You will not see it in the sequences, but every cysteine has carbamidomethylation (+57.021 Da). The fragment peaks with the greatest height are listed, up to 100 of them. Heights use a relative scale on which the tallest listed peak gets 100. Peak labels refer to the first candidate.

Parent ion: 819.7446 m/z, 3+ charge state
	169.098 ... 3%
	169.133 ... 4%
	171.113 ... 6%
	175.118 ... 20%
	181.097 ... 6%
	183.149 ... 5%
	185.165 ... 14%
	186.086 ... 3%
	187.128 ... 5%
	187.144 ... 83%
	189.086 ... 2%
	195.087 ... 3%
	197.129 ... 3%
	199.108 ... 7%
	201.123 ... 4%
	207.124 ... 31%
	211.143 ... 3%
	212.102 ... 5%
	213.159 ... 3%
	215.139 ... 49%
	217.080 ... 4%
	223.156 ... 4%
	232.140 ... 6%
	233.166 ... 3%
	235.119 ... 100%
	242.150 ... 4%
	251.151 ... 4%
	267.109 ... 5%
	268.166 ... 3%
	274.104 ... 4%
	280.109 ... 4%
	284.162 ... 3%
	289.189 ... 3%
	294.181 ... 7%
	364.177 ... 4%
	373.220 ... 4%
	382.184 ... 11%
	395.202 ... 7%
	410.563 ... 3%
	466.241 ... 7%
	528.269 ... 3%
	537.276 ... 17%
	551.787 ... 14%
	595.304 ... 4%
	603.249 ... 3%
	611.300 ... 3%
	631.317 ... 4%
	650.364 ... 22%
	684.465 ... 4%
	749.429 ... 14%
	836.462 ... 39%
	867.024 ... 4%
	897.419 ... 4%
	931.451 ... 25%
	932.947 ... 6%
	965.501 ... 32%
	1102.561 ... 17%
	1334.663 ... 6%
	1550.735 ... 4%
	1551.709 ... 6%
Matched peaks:
171.113: internal-PT-CO
175.118: y1
181.097: internal-PT-H2O
185.165: internal-VL-CO
187.144: a2
189.086: internal-SE-CO
197.129: b2-H2O
199.108: internal-PT
201.123: internal-LS
207.124: internal-PH-CO
213.159: internal-VL
215.139: b2
217.080: internal-SE
232.140: y2
235.119: internal-PH
267.109: internal-HE
382.184: internal-FPH
395.202: y3
466.241: y4
528.269: internal-PTLSE
537.276: y5
551.787: y10²⁺
650.364: y6
749.429: y7
836.462: y8
931.451: y17²⁺
965.501: y9
1102.561: y10
1334.663: y12
1550.735: y14
Proposed sequence: TIFPHPTLSETMHESVLAAYGR (prob. 0.99)
Mods: none
Chemical formula: C110H169N29O33S
Precursor error: -1.6 ppm
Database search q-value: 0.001
Source protein: Dihydrolipoyl dehydrogenase (lpdA, A0ABX6ELI7)
Residues: 454-475
Precursor neutral mass: 2456.212 Da

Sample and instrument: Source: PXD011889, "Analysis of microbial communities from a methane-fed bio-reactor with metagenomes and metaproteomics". Conditions of this sample: organism: bioreactor microbial community (Methylocystis, Pseudoxanthomonas, Meiothermus); treatment: methane with selenate as electron acceptor. Digest: trypsin. MS2 spectra: HCD, acquired on Q Exactive Plus.